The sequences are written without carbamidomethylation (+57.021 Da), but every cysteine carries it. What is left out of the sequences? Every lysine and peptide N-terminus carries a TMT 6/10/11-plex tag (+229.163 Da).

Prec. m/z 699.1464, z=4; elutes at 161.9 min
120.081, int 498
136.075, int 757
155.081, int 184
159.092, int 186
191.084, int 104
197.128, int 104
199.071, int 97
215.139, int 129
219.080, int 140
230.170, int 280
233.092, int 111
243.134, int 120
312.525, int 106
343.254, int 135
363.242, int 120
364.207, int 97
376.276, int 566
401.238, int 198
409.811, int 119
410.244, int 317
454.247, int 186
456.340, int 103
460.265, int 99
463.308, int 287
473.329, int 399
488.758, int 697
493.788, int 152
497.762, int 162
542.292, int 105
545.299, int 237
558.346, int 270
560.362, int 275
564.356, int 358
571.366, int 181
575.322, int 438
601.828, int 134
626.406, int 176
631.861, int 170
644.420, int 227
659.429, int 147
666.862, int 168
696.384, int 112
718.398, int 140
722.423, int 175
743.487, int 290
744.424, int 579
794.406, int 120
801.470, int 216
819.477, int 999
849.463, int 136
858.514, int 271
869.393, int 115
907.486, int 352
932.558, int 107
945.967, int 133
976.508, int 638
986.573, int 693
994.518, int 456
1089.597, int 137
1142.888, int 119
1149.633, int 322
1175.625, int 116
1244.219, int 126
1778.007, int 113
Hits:
#1 ILTSVDQYLELVGNSLPGTTSK 0.99
Mods: only the fixed ones
Formula: C119[13C]8H211N27[15N]2O40
Theoretical neutral mass: 2792.5577 Da
Mass error: -0.4 ppm
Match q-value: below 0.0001
Protein's organism: Felis catus
Matched peaks: 136.08 Imm-Y, 230.17 whole tag, 343.25 b1, 376.28 y1, 401.24 y6-H2O++, 410.24 y6++, 456.34 b2, 463.31 y2, 564.36 y3, 626.41 b4-H2O, 644.42 b4, 722.42 y5, 743.49 b5, 801.47 y6-H2O, 819.48 y6, 858.51 b6, 932.56 y7, 986.57 b7, 1149.63 b8

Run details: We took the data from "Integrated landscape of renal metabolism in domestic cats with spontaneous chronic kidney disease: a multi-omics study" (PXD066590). Sampled organism(s): Felis catus. Sample conditions: material: kidney medulla. The peptides result from digestion with trypsin. Recorded on Orbitrap Fusion Lumos.